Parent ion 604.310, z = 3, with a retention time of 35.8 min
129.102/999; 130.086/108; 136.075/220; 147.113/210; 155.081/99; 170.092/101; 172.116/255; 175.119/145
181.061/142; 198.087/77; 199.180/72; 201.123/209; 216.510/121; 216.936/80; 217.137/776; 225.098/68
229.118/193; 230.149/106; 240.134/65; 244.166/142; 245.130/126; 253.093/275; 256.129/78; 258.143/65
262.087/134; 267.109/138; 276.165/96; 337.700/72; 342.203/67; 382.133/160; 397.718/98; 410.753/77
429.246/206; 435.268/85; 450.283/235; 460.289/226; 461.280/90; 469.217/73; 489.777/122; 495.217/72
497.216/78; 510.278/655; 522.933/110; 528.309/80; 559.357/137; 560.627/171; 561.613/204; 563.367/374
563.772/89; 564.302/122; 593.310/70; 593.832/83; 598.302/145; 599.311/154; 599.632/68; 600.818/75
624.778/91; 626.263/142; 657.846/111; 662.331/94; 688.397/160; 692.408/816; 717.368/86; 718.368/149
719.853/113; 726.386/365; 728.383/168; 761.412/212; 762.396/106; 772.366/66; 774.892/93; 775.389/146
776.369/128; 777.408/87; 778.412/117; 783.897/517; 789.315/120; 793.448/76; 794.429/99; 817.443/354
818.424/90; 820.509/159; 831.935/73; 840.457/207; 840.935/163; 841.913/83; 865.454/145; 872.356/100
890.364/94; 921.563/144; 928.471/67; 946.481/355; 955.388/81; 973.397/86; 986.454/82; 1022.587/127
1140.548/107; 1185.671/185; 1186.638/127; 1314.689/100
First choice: MLDHEYTTKEIFRK
Est. probability: 99%
Modified residues: none
Formula: C81H127N21O24S
Intensity explained: 48%
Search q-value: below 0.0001
Marked peaks: 147.11 = y1, 450.28 = y3, 563.37 = y4, 692.41 = y5, 820.51 = y6, 410.75 = y6++, 921.56 = y7, 461.28 = y7++, 1022.59 = y8, 1185.67 = y9, 1314.69 = y10, 657.85 = y10++, 726.39 = y11++, 783.90 = y12++, 522.93 = y12+++, 840.46 = y13++, 560.63 = y13+++, 245.13 = b2, 497.22 = b4, 626.26 = b5, 789.32 = b6, 890.36 = b7, 624.78 = b10++, 129.10 = y1-H2O, 130.09 = y1-NH3, 337.70 = y5-H2O++, 717.37 = y11-H2O++, 774.89 = y12-H2O++, 775.39 = y12-NH3++, 831.94 = y13-NH3++, 872.36 = b7-H2O, 973.40 = b8-H2O, 217.14 = a2, 598.30 = prec-H2O+++, 382.13 = int(DHE), 495.22 = int(LDHE), 136.08 = immonium Y

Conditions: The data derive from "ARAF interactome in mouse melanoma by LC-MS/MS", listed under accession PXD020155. Taxonomy: Mus musculus. Sample conditions: strain: NRAS-mutated mouse melanoma cells; material: cultured melanoma cells; medium: HAM F-12 with 10% fetal bovine serum; extract: anti-ARAF immunoprecipitation, on-bead tryptic digest. The enzyme used for digestion was trypsin. The mass spectrometer used was Q Exactive HF-X, with HCD as the fragmentation method.